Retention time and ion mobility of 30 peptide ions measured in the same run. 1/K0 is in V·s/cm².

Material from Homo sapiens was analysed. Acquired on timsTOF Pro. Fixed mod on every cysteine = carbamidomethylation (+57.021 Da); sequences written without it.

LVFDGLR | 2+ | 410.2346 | 52.8 min | 0.764
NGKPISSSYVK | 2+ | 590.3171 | 19.1 min | 0.927
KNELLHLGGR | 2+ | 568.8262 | 27.2 min | 0.885
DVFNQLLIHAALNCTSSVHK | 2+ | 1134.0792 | 75.2 min | 1.315
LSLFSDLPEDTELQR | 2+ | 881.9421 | 79.8 min | 1.100
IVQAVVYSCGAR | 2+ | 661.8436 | 38.0 min | 0.989
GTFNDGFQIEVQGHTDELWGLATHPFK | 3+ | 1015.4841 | 88.3 min | 1.187
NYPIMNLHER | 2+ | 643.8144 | 39.8 min | 0.939
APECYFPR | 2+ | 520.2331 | 37.6 min | 0.851
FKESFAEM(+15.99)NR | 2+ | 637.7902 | 25.0 min | 0.924
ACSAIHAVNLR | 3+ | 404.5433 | 30.3 min | 0.802
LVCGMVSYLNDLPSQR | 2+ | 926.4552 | 73.4 min | 1.122
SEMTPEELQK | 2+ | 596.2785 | 32.2 min | 0.896
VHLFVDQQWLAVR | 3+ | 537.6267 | 72.4 min | 0.815
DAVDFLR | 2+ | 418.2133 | 52.6 min | 0.778
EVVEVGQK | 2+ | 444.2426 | 29.0 min | 0.779
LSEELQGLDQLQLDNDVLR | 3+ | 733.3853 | 61.8 min | 0.917
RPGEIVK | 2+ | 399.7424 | 3.1 min | 0.775
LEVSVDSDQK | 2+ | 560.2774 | 31.1 min | 0.896
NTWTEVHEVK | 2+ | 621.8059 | 29.3 min | 0.935
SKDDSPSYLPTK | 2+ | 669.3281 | 27.9 min | 0.926
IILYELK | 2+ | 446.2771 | 55.7 min | 0.827
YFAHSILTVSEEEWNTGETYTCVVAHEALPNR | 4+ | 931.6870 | 88.5 min | 1.040
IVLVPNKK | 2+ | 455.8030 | 24.6 min | 0.840
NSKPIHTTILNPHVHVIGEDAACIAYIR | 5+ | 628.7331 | 58.2 min | 0.955
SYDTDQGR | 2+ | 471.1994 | 3.5 min | 0.788
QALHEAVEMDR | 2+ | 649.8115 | 27.8 min | 0.935
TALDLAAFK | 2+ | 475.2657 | 59.2 min | 0.820
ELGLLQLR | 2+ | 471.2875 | 64.5 min | 0.839
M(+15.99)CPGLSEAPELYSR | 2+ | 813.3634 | 51.0 min | 1.035